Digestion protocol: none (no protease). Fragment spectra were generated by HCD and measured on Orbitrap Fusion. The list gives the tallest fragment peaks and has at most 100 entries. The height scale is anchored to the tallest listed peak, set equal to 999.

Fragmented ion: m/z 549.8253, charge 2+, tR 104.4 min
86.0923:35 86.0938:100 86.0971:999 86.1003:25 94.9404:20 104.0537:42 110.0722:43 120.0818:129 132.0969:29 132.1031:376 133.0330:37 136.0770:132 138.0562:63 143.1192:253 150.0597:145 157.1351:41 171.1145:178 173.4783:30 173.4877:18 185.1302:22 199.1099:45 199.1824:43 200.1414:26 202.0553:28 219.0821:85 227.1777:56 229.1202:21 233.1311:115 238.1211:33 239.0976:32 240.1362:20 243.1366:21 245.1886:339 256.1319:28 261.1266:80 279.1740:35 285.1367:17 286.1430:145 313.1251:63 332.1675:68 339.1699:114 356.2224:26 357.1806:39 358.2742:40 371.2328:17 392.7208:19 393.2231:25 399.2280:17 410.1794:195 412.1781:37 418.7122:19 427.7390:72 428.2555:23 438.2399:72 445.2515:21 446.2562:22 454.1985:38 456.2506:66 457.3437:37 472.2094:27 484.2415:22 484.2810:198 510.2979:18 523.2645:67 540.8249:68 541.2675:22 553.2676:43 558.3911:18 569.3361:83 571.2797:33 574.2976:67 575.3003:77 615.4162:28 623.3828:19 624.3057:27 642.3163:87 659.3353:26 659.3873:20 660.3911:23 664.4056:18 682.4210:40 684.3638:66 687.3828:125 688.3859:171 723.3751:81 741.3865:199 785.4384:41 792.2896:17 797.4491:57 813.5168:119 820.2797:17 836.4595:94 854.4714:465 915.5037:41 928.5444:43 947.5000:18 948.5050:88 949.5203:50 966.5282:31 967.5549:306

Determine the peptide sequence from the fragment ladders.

The precursor m/z of 549.8253 at charge 2+ translates to a neutral mass of 1097.636 Da.

From a start of water plus a proton (19.018), the y ions read from the C-terminal end:
y1 132.1031: +113.0853 = L/I
y2 245.1886: +113.0855 = L/I
y3 358.2742: +113.0856 = L/I
y4 457.3437: +99.0695 = V
y5 558.3911: +101.0474 = T
y6 615.4162: +57.0251 = G
y8 813.5168: +198.1006 = maybe P + T; order not shown
y9 928.5444: +115.0276 = D
Remaining mass between the last y ion and MH+: 170.10 = maybe A + V, or G + L/I; order not shown

Beginning at a proton (1.007), read the b ions from the N-terminus:
b2 171.1145: +170.1072 = maybe A + V, or G + L/I; order not shown
b3 286.1430: +115.0285 = D
b5 484.2415: +198.0985 = maybe P + T; order not shown
b6 541.2675: +57.0260 = G
b7 642.3163: +101.0488 = T
b8 741.3865: +99.0702 = V
b9 854.4714: +113.0849 = L/I
b10 967.5549: +113.0835 = L/I
Step from the final b ion to the whole peptide (MH+ - H2O): 113.08 = L/I

What the steps support is [gap 170.1072]D[gap 198.0985]GTVLLL; they leave the rest open. L stands for leucine or isoleucine, which have the same mass.

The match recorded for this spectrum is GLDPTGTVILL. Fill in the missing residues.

170.1072 Da is GL, whose residues add up to 170.106.
198.0985 Da is PT, whose residues add up to 198.100.
The whole peptide comes to 1097.633 Da, against 1097.636 measured.

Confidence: high
Assigned peaks: 132.1031 = y1, 245.1886 = y2, 358.2742 = y3, 457.3437 = y4, 558.3911 = y5, 615.4162 = y6, 813.5168 = y8, 928.5444 = y9, 171.1145 = b2, 286.1430 = b3, 484.2415 = b5, 541.2675 = b6, 642.3163 = b7, 741.3865 = b8, 854.4714 = b9, 967.5549 = b10, 227.1777 = y2-H2O, 624.3057 = b7-H2O, 723.3751 = b8-H2O, 836.4595 = b9-H2O, 143.1192 = a2, 456.2506 = a5, 540.8249 = precursor-H2O^2+, 199.1099 = int. PT, 229.1202 = int. LD, 238.1211 = int. PTG-H2O, 256.1319 = int. PTG, 357.1806 = int. PTGT, 371.2328 = int. GTVI, 569.3361 = int. PTGTVI, 86.0971 = Imm-L/I
Looks chimeric with: AM[+15.9949]LLEIPYM [z=2] - 150.0597 = y1, 219.0821 = b2, 313.1251 = y2, 332.1675 = b3, 410.1794 = y3, 445.2515 = b4, 523.2645 = y4, 574.2976 = b5, 687.3828 = b6, 947.5000 = b8